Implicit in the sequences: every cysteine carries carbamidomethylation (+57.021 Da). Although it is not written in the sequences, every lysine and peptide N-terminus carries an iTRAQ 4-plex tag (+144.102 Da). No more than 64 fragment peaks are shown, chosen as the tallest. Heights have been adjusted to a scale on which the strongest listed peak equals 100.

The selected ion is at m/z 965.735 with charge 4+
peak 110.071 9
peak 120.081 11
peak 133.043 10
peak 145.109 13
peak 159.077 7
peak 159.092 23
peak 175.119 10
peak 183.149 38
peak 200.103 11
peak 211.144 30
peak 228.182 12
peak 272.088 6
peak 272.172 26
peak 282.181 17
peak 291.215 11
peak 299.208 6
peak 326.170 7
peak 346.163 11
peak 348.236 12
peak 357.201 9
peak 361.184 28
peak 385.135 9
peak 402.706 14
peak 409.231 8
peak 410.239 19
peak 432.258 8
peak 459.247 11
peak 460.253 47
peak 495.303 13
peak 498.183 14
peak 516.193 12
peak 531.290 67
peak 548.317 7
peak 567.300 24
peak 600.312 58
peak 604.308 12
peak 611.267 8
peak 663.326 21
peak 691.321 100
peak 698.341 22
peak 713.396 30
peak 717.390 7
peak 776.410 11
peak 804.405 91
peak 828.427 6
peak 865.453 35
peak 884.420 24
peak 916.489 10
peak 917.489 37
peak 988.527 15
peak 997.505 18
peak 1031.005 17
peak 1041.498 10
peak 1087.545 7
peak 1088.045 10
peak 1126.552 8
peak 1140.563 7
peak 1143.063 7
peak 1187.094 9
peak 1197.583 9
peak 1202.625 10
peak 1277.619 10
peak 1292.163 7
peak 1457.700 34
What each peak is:
Imm-H 110.071
Imm-C(cam) 133.043
cleaved tag 145.109
int(AS) 159.077
Imm-W 159.092
y1 175.119
int(PL-28) 183.149
int(AQ) 200.103
int(PL) 211.144
y2 272.172
int(PLA) 282.181
int(DPL) 326.170
b2 361.184
y3 409.231
int(PLAQ) 410.239
a3 432.258
b3 460.253
b4 531.290
y5 567.300
int(SEDK) 604.308
a5 663.326
b5 691.321
y6 698.341
a6 776.410
b6 804.405
y13^2 865.453
y7 884.420
b7 917.489
b8 988.527
y8 997.505
y16^2 1031.005
y17^2 1087.545
y17^2 M+1 1088.045
y9 1126.552
y18-17^2 1143.063
y19^2 1187.094
y10 1197.583
b11 1277.619
y21^2 1292.163
y12 1457.700
Leading candidate: SEVACLLASSDPLAQISEDKPYAELWMGTHPR (high)
Elemental formula: C164[13C]6H267N43[15N]2O53S2 | Calculated mass: 3858.9164 Da | Bonds covered: 22 of 31 | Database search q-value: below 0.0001 | Measured neutral mass: 3858.911 Da | Stretches of unproven order: S1-E2, S9-D11, P12-L13, A14-Q15, S17-D19, P21-Y22, G28-T29

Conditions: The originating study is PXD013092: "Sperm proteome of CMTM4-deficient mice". Species sampled: Mus musculus. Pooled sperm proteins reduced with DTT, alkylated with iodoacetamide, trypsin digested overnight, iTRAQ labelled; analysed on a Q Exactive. The sample: material: sperm; itraq mix: Cmtm4 knockout and wild type. Proteolytic enzyme: trypsin. The mass spectrometer was Q Exactive.